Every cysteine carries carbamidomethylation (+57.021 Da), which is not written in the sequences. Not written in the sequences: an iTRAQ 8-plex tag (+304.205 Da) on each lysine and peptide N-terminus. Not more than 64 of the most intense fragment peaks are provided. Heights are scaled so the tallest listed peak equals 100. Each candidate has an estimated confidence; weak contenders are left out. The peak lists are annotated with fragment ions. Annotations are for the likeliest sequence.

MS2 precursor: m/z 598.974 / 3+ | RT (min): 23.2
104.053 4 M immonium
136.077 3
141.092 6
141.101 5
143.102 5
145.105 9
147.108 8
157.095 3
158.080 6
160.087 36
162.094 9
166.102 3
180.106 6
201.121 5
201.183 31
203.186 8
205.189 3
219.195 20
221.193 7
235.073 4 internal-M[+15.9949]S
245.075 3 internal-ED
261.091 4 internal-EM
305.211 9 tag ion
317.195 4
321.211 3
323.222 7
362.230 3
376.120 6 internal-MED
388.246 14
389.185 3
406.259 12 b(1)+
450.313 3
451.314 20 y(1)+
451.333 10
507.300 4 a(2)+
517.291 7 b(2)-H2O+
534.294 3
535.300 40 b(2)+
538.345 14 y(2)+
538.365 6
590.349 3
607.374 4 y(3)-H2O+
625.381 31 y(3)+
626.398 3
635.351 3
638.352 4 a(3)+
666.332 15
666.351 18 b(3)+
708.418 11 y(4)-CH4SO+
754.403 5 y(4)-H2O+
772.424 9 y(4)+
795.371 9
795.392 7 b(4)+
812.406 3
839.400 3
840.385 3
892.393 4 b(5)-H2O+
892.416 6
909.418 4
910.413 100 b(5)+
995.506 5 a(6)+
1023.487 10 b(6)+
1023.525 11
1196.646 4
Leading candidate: TEMEDLM[+15.9949]SSK, probability 0.99
PTMs: oxidation on M7; Calculated mass: 1793.9001 Da; Matched intensity: 53%; Bonds covered: 9 of 9; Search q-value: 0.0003; Neutral mass: 1793.900 Da; Order not shown by the fragments: none

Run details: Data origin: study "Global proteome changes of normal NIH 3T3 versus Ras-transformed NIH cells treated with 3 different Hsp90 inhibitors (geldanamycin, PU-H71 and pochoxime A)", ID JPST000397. The sample comes from Mus musculus. Protease: trypsin. What were the spectra measured on? TripleTOF 5600.